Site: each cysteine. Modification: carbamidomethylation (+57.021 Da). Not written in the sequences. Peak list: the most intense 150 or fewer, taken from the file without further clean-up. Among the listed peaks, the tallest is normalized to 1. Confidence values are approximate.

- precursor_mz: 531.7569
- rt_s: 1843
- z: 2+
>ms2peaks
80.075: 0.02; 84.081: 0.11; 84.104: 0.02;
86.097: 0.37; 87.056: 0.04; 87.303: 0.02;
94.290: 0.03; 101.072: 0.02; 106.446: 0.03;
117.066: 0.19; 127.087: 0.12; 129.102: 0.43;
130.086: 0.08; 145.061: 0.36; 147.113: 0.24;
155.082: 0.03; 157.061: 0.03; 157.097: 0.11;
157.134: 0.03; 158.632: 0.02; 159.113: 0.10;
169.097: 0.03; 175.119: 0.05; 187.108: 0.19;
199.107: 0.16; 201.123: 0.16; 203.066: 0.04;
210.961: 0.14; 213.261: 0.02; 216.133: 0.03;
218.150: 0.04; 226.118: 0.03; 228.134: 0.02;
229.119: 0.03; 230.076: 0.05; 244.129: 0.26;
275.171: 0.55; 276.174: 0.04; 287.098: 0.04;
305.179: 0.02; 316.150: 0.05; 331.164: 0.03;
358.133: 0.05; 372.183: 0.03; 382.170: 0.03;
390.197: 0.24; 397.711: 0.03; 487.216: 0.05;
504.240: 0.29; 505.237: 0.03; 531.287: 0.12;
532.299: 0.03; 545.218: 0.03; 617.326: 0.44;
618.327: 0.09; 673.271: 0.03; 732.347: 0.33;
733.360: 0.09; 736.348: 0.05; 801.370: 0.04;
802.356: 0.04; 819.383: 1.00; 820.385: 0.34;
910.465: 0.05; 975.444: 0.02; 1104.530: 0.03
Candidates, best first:
#1 SGVSDLNDGAK (99%)
Molecular formula: C42H71N13O19 | Calculated mass: 1061.4989 Da | Error: +0.3 ppm | Bonds covered: 9 of 10
Assigned peaks: 84.081 (immonium K-NH3) | 86.097 (immonium L/I) | 87.056 (immonium N) | 117.066 (a2) | 129.102 (y1-H2O) | 130.086 (y1-NH3) | 145.061 (b2) | 147.113 (y1) | 157.097 (int. GV) | 159.113 (int. VS-CO) | 169.097 (int. VS-H2O) | 187.108 (int. VS) | 201.123 (y2-NH3) | 203.066 (int. SD) | 216.133 (a3) | 218.150 (y2) | 226.118 (b3-H2O) | 228.134 (int. LN) | 229.119 (int. DL) | 230.076 (int. ND) | 244.129 (b3) | 275.171 (y3) | 276.174 (y3 iso1) | 287.098 (int. NDG) | 316.150 (int. SDL) | 331.164 (b4) | 358.133 (int. NDGA) | 372.183 (y4-H2O) | 390.197 (y4) | 487.216 (y5-NH3) | 504.240 (y5) | 617.326 (y6) | 618.327 (y6 iso1) | 732.347 (y7) | 801.370 (y8-H2O) | 802.356 (y8-NH3) | 819.383 (y8) | 820.385 (y8 iso1)

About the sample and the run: Sample conditions: organism: human gut metagenome; material: feces; clinical group: idiopathic REM sleep behaviour disorder. Digestion was done with trypsin. For these measurements the instrument was Q Exactive HF.